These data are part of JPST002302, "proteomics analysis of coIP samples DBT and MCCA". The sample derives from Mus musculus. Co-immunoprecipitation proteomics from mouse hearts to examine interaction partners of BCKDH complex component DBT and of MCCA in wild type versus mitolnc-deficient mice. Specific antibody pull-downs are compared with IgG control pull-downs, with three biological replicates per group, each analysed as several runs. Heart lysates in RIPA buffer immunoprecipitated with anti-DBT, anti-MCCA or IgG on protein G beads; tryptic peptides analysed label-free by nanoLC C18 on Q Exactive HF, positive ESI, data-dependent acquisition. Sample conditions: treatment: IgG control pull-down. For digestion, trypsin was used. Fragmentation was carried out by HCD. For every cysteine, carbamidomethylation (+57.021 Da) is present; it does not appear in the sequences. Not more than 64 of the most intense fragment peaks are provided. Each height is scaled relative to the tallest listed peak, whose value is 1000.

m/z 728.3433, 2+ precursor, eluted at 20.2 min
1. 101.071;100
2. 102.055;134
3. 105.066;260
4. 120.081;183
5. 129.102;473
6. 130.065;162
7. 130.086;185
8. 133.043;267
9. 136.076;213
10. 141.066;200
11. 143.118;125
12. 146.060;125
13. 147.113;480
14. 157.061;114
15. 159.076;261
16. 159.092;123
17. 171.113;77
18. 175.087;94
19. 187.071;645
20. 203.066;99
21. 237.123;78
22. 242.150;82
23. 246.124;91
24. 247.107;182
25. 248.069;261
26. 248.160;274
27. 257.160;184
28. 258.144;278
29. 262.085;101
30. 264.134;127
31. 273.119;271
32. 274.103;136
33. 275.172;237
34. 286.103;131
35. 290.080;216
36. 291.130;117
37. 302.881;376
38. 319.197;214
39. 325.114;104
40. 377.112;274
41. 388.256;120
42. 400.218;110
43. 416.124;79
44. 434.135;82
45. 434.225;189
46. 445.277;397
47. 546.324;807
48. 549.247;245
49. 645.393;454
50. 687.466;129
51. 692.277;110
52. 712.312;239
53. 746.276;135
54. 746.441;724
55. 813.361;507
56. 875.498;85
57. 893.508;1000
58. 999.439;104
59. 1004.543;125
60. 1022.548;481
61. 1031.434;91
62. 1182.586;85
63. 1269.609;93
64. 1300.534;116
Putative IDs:
1. ADSCEFTVTGLQK (confidence 99%)
Modified residues: only the fixed ones; Calculated monoisotopic mass: 1454.6711 Da; Matched intensity: 65%; Cleavages seen: 11 of 12; Protein match: Titin (Ttn, A2ASS6); Residues: 14932-14944; Species: Mus musculus
Annotation:
101.071,imm. Q
102.055,imm. E
120.081,imm. F
129.102,y1-H2O
130.086,y1-NH3
133.043,imm. C(cam)
143.118,int. GL-CO
147.113,y1
159.076,a2
171.113,int. GL
187.071,b2
203.066,int. DS
242.150,int. LQ
248.069,int. SC
257.160,y2-H2O
258.144,y2-NH3
262.085,int. CE-CO
274.103,b3
275.172,y2
290.080,int. CE
377.112,int. SCE
388.256,y3
400.218,int. TGLQ
416.124,b4-H2O
434.135,b4
445.277,y4
546.324,y5
645.393,y6
746.441,y7
875.498,y8-H2O
893.508,y8
1004.543,y9-H2O
1022.548,y9
1182.586,y10
1269.609,y11